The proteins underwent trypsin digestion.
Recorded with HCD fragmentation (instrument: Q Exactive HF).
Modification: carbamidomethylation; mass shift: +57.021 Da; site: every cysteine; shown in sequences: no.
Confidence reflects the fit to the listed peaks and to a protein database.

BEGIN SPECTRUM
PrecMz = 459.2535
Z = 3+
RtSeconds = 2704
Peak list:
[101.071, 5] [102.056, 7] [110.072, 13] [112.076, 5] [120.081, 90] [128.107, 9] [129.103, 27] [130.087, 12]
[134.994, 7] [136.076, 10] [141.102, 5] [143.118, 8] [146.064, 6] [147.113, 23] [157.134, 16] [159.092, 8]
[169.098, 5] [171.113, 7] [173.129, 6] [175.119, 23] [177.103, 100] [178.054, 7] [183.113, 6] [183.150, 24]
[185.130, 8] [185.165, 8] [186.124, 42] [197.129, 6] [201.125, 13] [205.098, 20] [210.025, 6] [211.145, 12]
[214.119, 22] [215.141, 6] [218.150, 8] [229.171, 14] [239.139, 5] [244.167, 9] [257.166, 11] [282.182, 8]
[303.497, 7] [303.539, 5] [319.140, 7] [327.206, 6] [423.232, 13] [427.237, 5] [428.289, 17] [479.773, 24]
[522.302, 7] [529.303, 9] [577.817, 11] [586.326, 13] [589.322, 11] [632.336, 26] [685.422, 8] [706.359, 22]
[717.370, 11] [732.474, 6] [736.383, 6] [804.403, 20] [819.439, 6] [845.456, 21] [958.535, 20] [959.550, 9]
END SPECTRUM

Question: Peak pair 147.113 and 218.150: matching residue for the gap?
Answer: A difference of 71.037 is observed; it matches alanine (A), residue mass 71.037.

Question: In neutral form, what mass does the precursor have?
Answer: First m/z − 1.00728, then × 3: 1374.739 Da.

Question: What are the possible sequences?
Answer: GFNVLCEKPLAK
Chance of being right: 0.99

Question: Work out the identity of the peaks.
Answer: 102.056 -> imm E, 120.081 -> imm F, 129.103 -> y1-H2O, 130.087 -> y1-NH3, 147.113 -> y1, 157.134 -> int. LA-CO, 177.103 -> a2, 183.150 -> int. PL-CO, 185.130 -> int. LA, 186.124 -> int. NV-CO, 201.125 -> y2-NH3, 205.098 -> b2, 211.145 -> int. PL, 214.119 -> int. NV, 218.150 -> y2, 282.182 -> int. PLA, 319.140 -> b3, 423.232 -> y7^2, 428.289 -> y4, 479.773 -> y8^2, 529.303 -> y9^2, 577.817 -> y10-NH3^2, 586.326 -> y10^2, 685.422 -> y6, 845.456 -> y7, 958.535 -> y8

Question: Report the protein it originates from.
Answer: Gfo/Idh/MocA family oxidoreductase (KB449_25170, A0ABT6TR47, Cohnella hashimotonis), residues 92 to 103.